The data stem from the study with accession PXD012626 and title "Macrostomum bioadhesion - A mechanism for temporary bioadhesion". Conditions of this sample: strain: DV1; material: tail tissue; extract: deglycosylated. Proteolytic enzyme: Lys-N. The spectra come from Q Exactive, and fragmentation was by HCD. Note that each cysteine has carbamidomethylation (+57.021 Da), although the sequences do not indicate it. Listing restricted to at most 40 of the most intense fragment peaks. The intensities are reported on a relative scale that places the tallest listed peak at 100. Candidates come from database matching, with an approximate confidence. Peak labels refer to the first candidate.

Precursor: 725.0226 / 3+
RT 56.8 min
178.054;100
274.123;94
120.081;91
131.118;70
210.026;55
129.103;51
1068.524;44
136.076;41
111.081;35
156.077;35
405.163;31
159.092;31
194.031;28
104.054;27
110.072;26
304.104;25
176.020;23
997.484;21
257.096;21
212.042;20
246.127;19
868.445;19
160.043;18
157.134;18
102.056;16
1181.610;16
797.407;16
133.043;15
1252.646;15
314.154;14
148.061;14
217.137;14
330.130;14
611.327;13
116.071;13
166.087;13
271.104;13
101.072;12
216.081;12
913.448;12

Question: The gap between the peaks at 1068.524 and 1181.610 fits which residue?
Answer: Gap of 113.086 observed, consistent with residue mass 113.084 for leucine or isoleucine (L/I).

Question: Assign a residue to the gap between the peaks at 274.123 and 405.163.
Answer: The peaks are 131.040 apart, matching methionine (M) with residue mass 131.040.

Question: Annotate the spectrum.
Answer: E immonium (102.06), M immonium (104.05), H immonium (110.07), C(cam) immonium (133.04), y1 (156.08), W immonium (159.09), a2 (246.13), y2 (271.10), b2 (274.12), b3 (405.16), y5 (611.33), y6 (797.41), y7 (868.45), y8 (997.48), y9 (1068.52), y10 (1181.61), y11 (1252.65)

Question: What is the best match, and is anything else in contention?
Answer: LCMLSNTTAIAEAWARLDH
Reliability: 0.99
Alternative assignments: n/a

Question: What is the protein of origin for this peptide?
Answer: Reverse transcriptase domain-containing protein (A0A1I8IEM9), residues 1455 to 1473; it is shared, with other genes numbering 1.

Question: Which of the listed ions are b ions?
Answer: b2 and b3.